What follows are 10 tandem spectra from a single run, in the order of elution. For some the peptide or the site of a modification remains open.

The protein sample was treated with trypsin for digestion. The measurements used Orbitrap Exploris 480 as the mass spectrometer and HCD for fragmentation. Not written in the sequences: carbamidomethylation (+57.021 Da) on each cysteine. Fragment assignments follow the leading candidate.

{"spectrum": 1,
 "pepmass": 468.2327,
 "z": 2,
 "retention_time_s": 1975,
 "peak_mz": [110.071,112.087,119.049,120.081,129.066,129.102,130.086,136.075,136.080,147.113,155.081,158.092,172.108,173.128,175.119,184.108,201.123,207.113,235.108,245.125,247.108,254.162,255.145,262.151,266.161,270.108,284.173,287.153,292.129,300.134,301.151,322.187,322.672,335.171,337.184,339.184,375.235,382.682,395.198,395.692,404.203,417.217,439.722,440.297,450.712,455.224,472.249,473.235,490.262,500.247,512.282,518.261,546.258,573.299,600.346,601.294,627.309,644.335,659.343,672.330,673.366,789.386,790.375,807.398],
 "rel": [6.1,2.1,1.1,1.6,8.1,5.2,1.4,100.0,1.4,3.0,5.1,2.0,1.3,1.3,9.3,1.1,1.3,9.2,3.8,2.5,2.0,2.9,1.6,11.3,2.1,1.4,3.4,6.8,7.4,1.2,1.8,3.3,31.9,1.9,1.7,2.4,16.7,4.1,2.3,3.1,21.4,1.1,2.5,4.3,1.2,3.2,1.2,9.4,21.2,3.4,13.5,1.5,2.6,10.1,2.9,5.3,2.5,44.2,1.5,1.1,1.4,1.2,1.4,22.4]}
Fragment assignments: no ion series assigned
First choice: not identified

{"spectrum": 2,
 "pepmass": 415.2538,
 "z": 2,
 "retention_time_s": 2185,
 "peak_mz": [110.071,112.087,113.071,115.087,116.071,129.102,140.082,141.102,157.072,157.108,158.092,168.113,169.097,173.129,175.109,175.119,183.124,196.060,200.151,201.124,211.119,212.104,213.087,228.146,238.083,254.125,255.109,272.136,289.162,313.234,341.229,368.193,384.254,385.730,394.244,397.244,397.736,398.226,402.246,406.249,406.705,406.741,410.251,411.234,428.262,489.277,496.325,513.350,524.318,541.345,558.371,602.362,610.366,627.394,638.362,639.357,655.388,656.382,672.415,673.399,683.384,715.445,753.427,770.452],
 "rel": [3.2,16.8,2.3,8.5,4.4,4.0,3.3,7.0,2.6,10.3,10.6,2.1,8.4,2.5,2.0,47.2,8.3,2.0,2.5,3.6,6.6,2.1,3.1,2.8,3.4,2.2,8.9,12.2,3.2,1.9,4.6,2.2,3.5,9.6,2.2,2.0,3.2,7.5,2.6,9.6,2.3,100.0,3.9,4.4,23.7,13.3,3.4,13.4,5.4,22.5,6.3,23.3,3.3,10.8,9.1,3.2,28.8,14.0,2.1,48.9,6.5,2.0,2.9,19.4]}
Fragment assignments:
ion	m/z
imm R-NH3	112.09
y1-H2O	157.11
y1-NH3	158.09
y1	175.12
a3	313.23
b3	341.23
y3	402.25
parent-H2O++	406.25
parent-NH3++	406.74
b4-H2O	410.25
b4-NH3	411.23
b4	428.26
y4	489.28
a6	627.39
b6-NH3	638.36
b6	655.39
y6	673.40
First choice: RIASQVR (prob. 25%); else RAISQVR (prob. 10%); else something else (prob. 65%)

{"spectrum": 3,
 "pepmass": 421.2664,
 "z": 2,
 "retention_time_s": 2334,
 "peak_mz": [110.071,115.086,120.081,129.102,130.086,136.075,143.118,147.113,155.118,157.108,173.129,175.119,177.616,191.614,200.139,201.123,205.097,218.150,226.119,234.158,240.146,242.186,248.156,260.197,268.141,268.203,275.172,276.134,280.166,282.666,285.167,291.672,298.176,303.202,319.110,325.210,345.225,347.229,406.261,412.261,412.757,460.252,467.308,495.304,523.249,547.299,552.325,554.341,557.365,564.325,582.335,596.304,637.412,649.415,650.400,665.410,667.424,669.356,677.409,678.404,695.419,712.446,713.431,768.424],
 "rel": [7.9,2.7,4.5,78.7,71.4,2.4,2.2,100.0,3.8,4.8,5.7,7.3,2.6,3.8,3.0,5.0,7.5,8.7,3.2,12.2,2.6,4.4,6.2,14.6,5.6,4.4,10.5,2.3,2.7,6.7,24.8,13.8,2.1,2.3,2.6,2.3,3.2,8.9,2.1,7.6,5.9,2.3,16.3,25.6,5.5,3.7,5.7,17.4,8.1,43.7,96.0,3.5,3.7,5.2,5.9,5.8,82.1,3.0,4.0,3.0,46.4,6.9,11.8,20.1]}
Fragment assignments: no ion series assigned
First choice: none found

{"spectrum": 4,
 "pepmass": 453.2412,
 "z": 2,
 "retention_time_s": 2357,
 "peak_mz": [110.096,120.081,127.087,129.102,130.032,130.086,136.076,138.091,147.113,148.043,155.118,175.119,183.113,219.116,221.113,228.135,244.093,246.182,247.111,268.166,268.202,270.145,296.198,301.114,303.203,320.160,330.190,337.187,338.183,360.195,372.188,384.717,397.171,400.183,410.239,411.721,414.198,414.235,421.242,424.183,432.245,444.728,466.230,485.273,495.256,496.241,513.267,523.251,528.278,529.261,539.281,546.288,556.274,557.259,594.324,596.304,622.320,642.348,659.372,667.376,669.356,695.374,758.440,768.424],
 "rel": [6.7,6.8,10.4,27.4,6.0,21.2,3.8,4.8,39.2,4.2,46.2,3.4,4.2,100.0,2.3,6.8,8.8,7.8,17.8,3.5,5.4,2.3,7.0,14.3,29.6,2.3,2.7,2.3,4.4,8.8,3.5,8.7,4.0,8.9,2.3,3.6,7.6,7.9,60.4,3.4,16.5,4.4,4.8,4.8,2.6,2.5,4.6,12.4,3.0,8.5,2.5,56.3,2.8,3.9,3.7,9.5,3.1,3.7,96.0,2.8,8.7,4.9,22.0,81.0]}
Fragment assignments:
ion	m/z
y1-H2O	129.10
y1-NH3	130.09
y1	147.11
y2	246.18
parent-CH4SO++	421.24
parent-NH3++	444.73
a5	485.27
b5-H2O	495.26
b5-NH3	496.24
b5	513.27
b6-CH4SO	596.30
b7-CH4SO	695.37
First choice: IVNGEM[Oxidation]VK (prob. 40%); else something else (prob. 60%)

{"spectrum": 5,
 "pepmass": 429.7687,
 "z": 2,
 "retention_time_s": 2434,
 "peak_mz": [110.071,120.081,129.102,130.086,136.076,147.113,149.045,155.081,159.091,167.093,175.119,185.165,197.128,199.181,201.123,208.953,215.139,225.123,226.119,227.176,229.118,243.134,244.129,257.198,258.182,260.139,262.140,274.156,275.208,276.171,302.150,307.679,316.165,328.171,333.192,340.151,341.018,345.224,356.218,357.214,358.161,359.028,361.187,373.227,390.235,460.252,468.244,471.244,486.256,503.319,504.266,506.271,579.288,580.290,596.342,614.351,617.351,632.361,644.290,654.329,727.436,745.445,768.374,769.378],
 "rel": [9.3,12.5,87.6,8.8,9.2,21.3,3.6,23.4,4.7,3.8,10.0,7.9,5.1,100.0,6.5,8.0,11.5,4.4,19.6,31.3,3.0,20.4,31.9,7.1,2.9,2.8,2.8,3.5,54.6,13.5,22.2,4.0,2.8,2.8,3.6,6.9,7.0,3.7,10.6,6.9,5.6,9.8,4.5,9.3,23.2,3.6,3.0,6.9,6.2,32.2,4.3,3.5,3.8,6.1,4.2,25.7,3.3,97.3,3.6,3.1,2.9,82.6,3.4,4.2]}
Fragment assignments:
ion	m/z
y1-H2O	129.10
y1-NH3	130.09
y1	147.11
a2	199.18
int(ID-CO)	201.12
int(LE-CO)	215.14
int(LE-H2O)	225.12
b2	227.18
int(ID)	229.12
int(LE)	243.13
int(DK)	244.13
y2-H2O	257.20
y2-NH3	258.18
y2	275.21
y5-H2O++	307.68
int(EID-H2O)	340.15
b3	356.22
int(IDK)	357.21
int(EID)	358.16
y6++	373.23
y3	390.24
int(LEID)	471.24
int(EIDK)	486.26
y4	503.32
y5-H2O	614.35
y5	632.36
y6-H2O	727.44
y6	745.45
First choice: ILEIDKK (prob. 90%)
Precursor error: +0.7 ppm; Matched intensity: 75%

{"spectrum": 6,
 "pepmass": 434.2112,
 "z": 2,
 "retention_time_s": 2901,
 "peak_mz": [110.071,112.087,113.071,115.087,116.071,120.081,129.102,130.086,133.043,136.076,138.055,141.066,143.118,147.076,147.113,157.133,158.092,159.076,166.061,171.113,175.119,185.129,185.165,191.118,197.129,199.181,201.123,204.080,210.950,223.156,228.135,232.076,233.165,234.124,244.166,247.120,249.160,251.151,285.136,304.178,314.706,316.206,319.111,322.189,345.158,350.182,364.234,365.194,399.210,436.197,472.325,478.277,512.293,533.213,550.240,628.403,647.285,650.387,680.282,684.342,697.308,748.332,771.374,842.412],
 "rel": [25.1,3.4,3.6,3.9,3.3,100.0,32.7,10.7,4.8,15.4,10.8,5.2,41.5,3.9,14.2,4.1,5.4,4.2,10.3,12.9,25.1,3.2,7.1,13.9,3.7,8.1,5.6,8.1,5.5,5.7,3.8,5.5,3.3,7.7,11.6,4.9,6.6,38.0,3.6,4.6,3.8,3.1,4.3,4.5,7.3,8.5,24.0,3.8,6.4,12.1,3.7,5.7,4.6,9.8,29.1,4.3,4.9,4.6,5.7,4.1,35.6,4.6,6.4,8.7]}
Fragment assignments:
ion	m/z
imm R-NH3	112.09
imm F	120.08
imm C(cam)	133.04
a2	143.12
y1-NH3	158.09
b2	171.11
y1	175.12
y3	436.20
y4-NH3	533.21
y4	550.24
y5-NH3	680.28
y5	697.31
First choice: GLFNTCR (prob. 65%); else something else (prob. 35%)
Apparently also in the isolation window: CALIASGDLSHR (3+), giving b2 232.08, b3 345.16, y3 399.21, y4 512.29, y6 684.34, y7 771.37, y8 842.41

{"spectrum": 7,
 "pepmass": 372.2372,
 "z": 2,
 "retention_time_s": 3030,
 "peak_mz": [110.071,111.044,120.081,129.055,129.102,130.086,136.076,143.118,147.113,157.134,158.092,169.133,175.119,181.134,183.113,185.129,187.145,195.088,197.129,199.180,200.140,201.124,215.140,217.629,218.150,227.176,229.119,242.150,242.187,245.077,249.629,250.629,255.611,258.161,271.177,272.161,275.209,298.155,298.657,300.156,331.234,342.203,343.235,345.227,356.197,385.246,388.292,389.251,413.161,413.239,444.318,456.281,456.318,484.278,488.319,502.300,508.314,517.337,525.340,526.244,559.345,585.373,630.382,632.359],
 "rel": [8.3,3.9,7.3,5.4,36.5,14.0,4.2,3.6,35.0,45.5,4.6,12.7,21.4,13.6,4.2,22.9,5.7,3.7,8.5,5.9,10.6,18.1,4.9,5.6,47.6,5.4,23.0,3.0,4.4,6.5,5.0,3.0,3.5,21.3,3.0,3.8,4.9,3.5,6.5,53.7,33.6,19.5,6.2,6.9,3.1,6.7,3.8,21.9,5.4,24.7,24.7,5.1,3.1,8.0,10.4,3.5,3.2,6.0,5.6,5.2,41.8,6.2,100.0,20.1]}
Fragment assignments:
ion	m/z
y1-H2O	129.10
y1-NH3	130.09
y1	147.11
a2	157.13
b2	185.13
int(IL-CO)	199.18
y2-H2O	200.14
y2-NH3	201.12
y2	218.15
int(IL)	227.18
int(DI)	229.12
a3	272.16
b3	300.16
y3	331.23
int(DIL)	342.20
a4	385.25
b4	413.24
y4	444.32
b5-H2O	508.31
y5	559.35
y6	630.38
First choice: IADILAK (prob. 95%)
Precursor error: +1.3 ppm; Matched intensity: 66%
Apparently also in the isolation window: AM[Oxidation]HGLPVTIR (3+), giving y1 175.12, y3 389.25, b4 413.16, y4 488.32, b5 526.24, y5 585.37

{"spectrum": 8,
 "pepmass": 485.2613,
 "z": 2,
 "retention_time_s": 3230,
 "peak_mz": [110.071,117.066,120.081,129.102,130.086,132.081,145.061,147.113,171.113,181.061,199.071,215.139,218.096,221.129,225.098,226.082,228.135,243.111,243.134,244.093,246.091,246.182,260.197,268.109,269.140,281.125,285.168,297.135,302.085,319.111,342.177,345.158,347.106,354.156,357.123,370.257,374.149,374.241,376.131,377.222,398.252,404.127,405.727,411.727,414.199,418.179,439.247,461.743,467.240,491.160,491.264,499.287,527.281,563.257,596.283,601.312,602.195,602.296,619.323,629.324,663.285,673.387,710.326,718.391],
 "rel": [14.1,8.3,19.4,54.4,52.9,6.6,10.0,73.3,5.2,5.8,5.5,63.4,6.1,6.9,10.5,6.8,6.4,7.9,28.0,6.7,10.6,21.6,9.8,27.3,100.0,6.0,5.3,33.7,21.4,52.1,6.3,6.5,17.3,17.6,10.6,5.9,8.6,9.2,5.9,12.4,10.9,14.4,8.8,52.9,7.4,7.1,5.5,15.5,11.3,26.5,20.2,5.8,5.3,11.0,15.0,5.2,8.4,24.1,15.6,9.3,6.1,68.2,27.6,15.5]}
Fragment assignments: no ion series assigned
First choice: unknown

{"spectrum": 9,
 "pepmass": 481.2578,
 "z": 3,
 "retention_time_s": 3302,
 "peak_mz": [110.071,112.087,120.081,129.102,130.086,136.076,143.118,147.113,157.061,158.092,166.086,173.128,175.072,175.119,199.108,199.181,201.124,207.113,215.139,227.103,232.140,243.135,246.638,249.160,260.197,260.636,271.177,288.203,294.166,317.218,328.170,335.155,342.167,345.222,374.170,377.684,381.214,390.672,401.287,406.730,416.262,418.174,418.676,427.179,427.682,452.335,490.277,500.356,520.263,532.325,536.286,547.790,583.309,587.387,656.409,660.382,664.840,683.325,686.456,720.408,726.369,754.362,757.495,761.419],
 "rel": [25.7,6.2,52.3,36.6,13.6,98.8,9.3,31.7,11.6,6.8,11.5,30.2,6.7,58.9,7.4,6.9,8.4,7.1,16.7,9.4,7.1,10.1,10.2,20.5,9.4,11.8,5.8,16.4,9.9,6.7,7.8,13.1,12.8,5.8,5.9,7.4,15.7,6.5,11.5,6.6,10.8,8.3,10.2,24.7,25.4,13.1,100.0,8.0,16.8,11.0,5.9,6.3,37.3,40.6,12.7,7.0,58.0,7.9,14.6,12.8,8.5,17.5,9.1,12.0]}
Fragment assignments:
ion	m/z
imm R-NH3	112.09
imm F	120.08
imm Y	136.08
y1-NH3	158.09
y1	175.12
a2	249.16
y2-NH3	271.18
y2	288.20
y7++	490.28
y4	532.33
y8++	547.79
y9++	583.31
y5	660.38
y10++	664.84
First choice: IYADYRQPFLR (prob. 99%)
Precursor error: +0.1 ppm; Matched intensity: 43%
Apparently also in the isolation window: RHPEYAVSVLLR (3+), giving b2 294.17, y3 401.29, y4 500.36, b4 520.26, y5 587.39, b5 683.33, y6 686.46, b6 754.36, y7 757.50

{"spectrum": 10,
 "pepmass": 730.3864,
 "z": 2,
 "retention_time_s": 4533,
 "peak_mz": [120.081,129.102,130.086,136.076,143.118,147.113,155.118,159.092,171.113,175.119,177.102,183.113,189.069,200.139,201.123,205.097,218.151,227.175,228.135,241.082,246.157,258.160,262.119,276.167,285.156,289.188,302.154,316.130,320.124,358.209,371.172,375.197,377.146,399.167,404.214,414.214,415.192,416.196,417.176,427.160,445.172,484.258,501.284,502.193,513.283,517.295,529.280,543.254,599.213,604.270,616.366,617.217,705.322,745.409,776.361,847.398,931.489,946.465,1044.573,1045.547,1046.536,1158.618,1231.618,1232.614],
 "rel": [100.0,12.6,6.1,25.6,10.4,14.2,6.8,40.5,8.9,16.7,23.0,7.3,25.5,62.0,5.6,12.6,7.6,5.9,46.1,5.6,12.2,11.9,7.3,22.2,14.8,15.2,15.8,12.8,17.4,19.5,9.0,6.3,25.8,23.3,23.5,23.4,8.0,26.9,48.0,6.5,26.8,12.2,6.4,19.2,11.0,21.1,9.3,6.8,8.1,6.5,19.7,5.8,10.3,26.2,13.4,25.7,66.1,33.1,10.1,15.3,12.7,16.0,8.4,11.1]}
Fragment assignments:
ion	m/z
y1-H2O	129.10
y1-NH3	130.09
y1	147.11
imm W	159.09
b2	189.07
y2-H2O	200.14
y2-NH3	201.12
y2	218.15
y3	289.19
b3	302.15
b4-NH3	399.17
b4	416.20
y9	1044.57
y10	1158.62
First choice: MGINVWEVIEAAK (prob. 85%); else something else (prob. 15%)
Precursor error: +2.8 ppm; Matched intensity: 24%